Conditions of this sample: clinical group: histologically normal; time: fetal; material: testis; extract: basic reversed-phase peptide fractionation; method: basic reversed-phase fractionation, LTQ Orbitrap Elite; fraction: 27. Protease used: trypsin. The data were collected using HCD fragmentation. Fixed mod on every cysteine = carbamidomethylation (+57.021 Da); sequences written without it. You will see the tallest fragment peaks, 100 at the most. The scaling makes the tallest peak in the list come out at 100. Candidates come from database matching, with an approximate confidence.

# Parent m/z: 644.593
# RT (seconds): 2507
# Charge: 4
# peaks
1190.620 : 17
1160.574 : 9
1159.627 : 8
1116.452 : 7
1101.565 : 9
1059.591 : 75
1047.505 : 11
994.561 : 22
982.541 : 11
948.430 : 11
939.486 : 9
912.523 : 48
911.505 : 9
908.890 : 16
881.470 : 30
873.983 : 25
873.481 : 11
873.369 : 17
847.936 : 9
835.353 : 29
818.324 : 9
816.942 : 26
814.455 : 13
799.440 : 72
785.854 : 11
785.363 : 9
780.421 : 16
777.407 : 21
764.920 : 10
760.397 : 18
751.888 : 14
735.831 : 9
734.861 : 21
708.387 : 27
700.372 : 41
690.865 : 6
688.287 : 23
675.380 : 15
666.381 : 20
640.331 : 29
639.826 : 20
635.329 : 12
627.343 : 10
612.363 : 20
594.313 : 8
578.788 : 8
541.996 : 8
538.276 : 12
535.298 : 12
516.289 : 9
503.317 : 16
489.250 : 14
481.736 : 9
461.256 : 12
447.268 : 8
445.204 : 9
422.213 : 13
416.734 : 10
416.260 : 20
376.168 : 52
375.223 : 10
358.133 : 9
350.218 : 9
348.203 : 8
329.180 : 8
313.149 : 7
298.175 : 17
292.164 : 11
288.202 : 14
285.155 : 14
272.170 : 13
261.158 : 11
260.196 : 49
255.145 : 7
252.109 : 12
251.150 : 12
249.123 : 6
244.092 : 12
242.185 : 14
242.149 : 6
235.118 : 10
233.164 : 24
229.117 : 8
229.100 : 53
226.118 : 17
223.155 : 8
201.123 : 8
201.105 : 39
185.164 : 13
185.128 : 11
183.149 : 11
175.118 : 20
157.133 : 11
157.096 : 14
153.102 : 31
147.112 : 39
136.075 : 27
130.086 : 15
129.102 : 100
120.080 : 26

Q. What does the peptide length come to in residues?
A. It has 22 residues.

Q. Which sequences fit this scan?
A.
1. SDKNNEFIVIHNGIITNYKDLK - 99%

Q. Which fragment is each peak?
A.
m/z 120.08: immonium F
m/z 129.10: y1-H2O
m/z 130.09: y1-NH3
m/z 136.08: immonium Y
m/z 147.11: y1
m/z 242.19: y2-H2O
m/z 260.20: y2
m/z 285.16: int NGI
m/z 313.15: b3-H2O
m/z 329.18: int ITN
m/z 350.22: int VIH
m/z 358.13: int NNE
m/z 375.22: y3
m/z 422.21: int IHNG
m/z 445.20: b4
m/z 503.32: y4
m/z 640.33: p-NH3(4+)
m/z 666.38: y5
m/z 688.29: b6
m/z 708.39: y12(2+)
m/z 734.86: b13(2+)
m/z 764.92: y13(2+)
m/z 780.42: y6
m/z 814.46: y14(2+)
m/z 818.32: b7-NH3
m/z 835.35: b7
m/z 847.94: b15(2+)
m/z 881.47: y7
m/z 948.43: b8
m/z 994.56: y8
m/z 1047.51: b9

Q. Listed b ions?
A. b4, b6, b7, b8, b9, b13 and b15.

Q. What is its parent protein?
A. Glutamine--fructose-6-phosphate aminotransferase [isomerizing] 1 (GFPT1, Q06210), residues 112 to 133.

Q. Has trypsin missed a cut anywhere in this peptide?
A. The missed-cleavage count is 2, with no cut after K3 and K19.